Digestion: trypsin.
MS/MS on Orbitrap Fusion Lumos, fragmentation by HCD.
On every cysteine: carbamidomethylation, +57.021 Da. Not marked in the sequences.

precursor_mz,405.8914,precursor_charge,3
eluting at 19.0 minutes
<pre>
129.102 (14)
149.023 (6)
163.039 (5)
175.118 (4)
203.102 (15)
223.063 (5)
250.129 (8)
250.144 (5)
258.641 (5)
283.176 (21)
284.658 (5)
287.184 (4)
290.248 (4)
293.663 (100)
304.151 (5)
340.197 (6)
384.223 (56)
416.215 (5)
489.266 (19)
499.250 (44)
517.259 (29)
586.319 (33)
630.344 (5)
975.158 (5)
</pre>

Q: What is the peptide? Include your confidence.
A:
1) KSEATIPGKTPS, secure

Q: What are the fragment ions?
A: 203.102: y2, 250.129: b5-18(2+), 283.176: int(PGK), 284.658: y6-18(2+), 293.663: y6(2+), 304.151: y3, 384.223: int(PGKT), 416.215: b4, 489.266: y5, 499.250: b5-18, 517.259: b5, 586.319: y6, 630.344: b6

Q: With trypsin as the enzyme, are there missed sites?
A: 2 missed: after K1 and K9.